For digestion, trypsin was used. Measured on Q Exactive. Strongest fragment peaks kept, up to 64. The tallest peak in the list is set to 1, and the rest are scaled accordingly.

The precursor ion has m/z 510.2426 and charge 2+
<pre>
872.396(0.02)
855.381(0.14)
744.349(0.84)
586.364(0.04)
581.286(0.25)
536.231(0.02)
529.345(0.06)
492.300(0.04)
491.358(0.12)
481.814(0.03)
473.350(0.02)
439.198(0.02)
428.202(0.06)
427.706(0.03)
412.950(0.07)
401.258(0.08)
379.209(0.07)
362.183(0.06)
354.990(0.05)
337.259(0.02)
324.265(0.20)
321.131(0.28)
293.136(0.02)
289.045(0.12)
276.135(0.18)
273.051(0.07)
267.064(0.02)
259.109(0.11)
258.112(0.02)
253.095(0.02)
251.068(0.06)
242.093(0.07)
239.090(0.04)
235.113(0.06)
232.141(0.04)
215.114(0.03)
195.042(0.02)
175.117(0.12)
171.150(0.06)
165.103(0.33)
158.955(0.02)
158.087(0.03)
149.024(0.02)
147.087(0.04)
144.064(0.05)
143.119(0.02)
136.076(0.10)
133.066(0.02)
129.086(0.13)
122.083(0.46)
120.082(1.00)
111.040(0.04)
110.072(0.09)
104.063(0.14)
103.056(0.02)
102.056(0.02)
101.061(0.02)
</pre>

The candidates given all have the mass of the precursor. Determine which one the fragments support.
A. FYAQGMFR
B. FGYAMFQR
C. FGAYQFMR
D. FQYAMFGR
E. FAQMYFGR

Option: D; peptide: FQYAMFGR. b and y ions with a match: 2 for A, 4 for B, 6 for C, 8 for D and 4 for E.

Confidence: 0.99
Assignments: 175.12 [y1 +R]; 232.14 [y2 +G]; 379.21 [y3 +F]; 581.29 [y5 +AM]; 744.35 [y6 +Y]; 872.40 [y7 +Q]; 276.14 [b2 +FQ]; 439.20 [b3 +Y]; 215.11 [y2-NH3]; 362.18 [y3-NH3]; 855.38 [y7-NH3]; 428.20 [y7-NH3^2]; 259.11 [b2-NH3]; 120.08 [imm(F)]; 136.08 [imm(Y)]